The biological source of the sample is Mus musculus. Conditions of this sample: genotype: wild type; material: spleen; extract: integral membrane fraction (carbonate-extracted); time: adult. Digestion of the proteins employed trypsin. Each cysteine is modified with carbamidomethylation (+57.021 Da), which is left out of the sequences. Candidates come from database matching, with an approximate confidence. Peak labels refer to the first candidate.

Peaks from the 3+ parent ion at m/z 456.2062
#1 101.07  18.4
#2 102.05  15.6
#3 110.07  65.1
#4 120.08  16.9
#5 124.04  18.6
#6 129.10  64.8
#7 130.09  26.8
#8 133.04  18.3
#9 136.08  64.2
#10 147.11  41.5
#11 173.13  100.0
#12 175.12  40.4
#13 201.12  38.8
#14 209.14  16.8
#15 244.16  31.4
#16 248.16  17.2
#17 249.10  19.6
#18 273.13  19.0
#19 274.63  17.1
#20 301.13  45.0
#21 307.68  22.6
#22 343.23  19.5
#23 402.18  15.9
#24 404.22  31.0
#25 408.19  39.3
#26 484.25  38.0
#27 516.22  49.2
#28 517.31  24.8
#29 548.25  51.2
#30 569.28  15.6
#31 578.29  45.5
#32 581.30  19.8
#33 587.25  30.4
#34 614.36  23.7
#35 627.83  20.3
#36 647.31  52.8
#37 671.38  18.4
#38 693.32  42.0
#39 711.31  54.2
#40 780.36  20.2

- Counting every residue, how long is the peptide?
  It contains 12 residues.

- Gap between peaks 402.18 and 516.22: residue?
  The observed gap, 114.04, agrees with the residue mass of asparagine (N), 114.04.

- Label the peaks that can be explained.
  147.11: y1
248.16: y2
408.19: y3
578.29: y5
693.32: y6
780.36: y7
301.13: b2
402.18: b3
516.22: b4
587.25: b5
129.10: y1-H2O
130.09: y1-NH3
273.13: a2
110.07: imm H
133.04: imm C(cam)
136.08: imm Y

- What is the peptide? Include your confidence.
  HYTNASDGLCTK (confidence 0.99)

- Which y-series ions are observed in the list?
  y1, y2, y3, y5, y6 and y7.

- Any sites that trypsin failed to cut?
  There are none.

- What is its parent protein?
  Proto-oncogene tyrosine-protein kinase LCK (Lck, P06240), residues 208 to 219.